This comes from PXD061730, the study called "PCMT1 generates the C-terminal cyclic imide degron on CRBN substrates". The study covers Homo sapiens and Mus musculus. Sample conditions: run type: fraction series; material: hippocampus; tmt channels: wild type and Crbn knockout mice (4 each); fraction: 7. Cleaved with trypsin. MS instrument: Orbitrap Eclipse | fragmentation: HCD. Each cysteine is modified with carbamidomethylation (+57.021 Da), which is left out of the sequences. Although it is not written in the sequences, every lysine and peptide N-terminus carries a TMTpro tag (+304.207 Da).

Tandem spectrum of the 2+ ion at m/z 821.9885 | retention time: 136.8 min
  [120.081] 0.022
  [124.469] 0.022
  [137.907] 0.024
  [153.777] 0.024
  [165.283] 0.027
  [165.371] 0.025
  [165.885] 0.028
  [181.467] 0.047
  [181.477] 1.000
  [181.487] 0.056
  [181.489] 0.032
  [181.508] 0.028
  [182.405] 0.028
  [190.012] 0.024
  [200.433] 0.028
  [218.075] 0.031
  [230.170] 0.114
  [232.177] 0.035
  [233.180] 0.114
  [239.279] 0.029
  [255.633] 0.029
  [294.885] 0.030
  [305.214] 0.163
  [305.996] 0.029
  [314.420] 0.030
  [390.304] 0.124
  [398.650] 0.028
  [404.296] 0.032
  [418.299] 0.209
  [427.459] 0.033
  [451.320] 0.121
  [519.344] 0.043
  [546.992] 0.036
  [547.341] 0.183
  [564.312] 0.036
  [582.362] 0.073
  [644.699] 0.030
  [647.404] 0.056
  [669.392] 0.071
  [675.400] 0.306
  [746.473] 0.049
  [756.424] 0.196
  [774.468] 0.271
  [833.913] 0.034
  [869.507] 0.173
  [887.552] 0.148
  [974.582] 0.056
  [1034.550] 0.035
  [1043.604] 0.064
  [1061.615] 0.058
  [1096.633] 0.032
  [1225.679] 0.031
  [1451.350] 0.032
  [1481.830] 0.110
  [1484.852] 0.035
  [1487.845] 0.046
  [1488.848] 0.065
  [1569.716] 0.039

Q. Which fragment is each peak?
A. y1 (451.320), y2 (582.362), y3 (669.392), y4 (756.424), y5 (869.507), y7 (1096.633), y8 (1225.679), b1 (418.299), b2 (547.341), b3 (675.400), b4 (774.468), b5 (887.552), b6 (974.582), b7 (1061.615), b7-H2O (1043.604), a1 (390.304), a2 (519.344), a3 (647.404), a4 (746.473), intact tag (305.214)

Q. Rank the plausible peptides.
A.
1) LEQVLSSMK - 99%

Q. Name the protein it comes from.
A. Isocitrate dehydrogenase [NAD] subunit beta, mitochondrial (IDH3B, O43837, Homo sapiens), residues 97 to 105 (not unique: other genes encoding it, 1).